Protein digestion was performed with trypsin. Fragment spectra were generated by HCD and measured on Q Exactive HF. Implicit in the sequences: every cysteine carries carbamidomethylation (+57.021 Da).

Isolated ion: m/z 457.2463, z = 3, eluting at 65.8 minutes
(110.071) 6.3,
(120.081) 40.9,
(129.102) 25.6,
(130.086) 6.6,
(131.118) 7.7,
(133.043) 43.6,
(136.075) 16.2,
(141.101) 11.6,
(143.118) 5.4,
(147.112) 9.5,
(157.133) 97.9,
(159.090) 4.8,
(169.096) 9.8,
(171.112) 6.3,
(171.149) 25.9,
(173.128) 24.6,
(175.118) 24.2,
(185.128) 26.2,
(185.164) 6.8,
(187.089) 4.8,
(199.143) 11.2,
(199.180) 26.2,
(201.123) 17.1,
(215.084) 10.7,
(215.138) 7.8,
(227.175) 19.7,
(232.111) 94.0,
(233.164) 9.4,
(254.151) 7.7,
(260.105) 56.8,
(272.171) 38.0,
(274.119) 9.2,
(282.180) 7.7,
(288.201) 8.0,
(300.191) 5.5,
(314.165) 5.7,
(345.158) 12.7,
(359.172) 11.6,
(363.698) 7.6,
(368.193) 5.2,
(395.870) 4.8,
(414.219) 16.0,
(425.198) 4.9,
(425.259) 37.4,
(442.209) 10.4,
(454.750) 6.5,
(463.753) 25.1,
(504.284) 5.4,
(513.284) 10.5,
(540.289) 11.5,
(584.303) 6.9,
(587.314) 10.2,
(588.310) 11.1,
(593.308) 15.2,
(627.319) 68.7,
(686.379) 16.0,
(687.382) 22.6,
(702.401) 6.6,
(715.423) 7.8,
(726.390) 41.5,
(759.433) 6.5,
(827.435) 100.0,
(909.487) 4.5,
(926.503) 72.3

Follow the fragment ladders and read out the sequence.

The precursor's neutral mass is 1368.717 Da, given m/z 457.2463 and charge 3+.

y series, read from the C-terminus, beginning at water plus a proton (19.018):
y1 175.118: +156.100 = R
y2 288.201: +113.083 = L/I
y3 425.259: +137.058 = H
y4 540.289: +115.030 = D
y5 627.319: +87.030 = S
y6 726.390: +99.071 = V
y7 827.435: +101.045 = T
y8 926.503: +99.068 = V
End of the y ladder to MH+: 443.22 = an open gap

b ions in order from the N-terminus, measured from a proton (1.007):
b2 185.128: +184.121 = possibly A + L/I
b3 345.158: +160.030 = C(+57.02)

b 345.158 plus y 926.503 differs from the neutral mass plus two protons by 99.07 = V

From these steps alone: [184.121]CVVTVSDHLR. L is written for L/I.

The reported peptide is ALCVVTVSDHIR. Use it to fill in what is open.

184.121 Da is AL, whose residues add up to 184.121.
Total: 1368.718 Da calculated, 1368.717 Da from the precursor.

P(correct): 99%
Explained peaks:
110.071 → Imm-H
133.043 → Imm-C(cam)
157.133 → a2
171.149 → internal-VV-CO
173.128 → internal-VT-CO
175.118 → y1
185.128 → b2
199.143 → internal-VV
201.123 → internal-VT
232.111 → internal-CV-CO
260.105 → internal-CV
274.119 → internal-LC
282.180 → internal-VVT-H2O
288.201 → y2
300.191 → internal-VVT
314.165 → y5 2+
345.158 → b3
359.172 → internal-CVV
363.698 → y6 2+
395.870 → y10 3+
414.219 → y7 2+
425.259 → y3
454.750 → y8-H2O 2+
463.753 → y8 2+
504.284 → y9-H2O 2+
513.284 → y9 2+
540.289 → y4
584.303 → y10-H2O 2+
593.308 → y10 2+
627.319 → y5
726.390 → y6
827.435 → y7
909.487 → y8-NH3
926.503 → y8